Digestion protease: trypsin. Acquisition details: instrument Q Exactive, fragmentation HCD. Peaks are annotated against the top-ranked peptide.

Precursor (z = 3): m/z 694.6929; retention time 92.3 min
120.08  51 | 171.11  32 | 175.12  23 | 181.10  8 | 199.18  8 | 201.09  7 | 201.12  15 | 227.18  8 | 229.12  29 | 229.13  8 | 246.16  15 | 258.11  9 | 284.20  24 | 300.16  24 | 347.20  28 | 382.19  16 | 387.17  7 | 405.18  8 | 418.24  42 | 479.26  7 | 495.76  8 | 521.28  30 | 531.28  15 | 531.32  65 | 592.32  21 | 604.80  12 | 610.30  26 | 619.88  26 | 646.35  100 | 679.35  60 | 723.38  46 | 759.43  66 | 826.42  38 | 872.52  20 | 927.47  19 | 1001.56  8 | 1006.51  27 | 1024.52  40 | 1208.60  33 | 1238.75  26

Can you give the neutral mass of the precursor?
2081.057 Da = 3 × (m/z − 1.00728).

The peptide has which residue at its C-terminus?
R = arginine.

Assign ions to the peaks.
175.12 is y1, 246.16 is y2, 521.28 is y4, 592.32 is y5, 679.35 is y6, 826.42 is y7, 927.47 is y8, 1024.52 is y9, 171.11 is b2, 284.20 is b3, 229.13 is y2-17, 1006.51 is y9-18, 258.11 is int(AAD), 387.17 is int(EQF-18), 405.18 is int(EQF), 120.08 is immonium F

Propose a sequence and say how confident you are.
1) VALIEQFAADPTFSAFQAR	confident, 99%

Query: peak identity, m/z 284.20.
The signal at m/z 284.20 is annotated b3: the first 3 residues (VAL), charge 1+.

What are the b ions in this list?
b2 and b3.

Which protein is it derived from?
Tubulin-like protein (THSYN_00425, A0A2K8U1W8), residues 660 to 678.